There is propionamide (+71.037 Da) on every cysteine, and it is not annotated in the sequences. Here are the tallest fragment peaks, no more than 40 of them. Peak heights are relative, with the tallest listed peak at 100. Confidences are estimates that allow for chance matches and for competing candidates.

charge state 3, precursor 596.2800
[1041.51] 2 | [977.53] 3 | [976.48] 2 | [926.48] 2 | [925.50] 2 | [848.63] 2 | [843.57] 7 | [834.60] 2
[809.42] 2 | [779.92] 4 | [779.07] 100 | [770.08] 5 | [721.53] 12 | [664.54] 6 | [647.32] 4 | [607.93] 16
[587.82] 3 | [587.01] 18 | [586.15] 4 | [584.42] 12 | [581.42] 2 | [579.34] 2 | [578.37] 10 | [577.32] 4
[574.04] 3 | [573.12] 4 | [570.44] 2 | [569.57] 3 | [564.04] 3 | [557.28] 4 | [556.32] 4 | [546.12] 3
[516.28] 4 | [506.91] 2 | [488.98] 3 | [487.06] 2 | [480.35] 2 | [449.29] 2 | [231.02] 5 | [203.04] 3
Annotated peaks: y5+ (516.28) | y6+ +M (647.32) | y8++ +HI (449.29) | y9++ +D (506.91) | y10++ +T (557.28) | y11++ +T (607.93) | y12++ +I (664.54) | y13++ +N (721.53) | y14++ +D (779.07) | y15++ +E (843.57) | b2+ +TE (231.02) | b5+ +DNI (573.12) | a2+ (203.04)
Best match: TEDNITTDHIMPSNAK
Confidence in the match: 0.99
Calculated monoisotopic mass: 1785.8203 Da | Cleavages seen: 10 of 15 | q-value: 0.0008 | Source protein: Aconitate hydratase (Citrate hydro-lyase) (acnB, Q18A28) | Protein positions: 473-488 | Protein's organism: Clostridioides difficile | Precursor neutral mass: 1785.818 Da | Residues whose order the peaks leave open: H9-I10, P12-K16

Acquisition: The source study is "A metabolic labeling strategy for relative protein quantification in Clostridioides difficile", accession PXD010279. Taxon: Clostridioides difficile 630. Sample details: strain: 630Δerm; material: cells; extract: cytosolic protein fraction; medium: brain heart infusion (BHI) complex medium; time: late exponential phase; internal standard: 15N-labelled cells grown on 15N-CDCM. The digest was prepared with trypsin. Instrument: LTQ Orbitrap Velos, CID. Fragment m/z values are accurate only to about 0.5.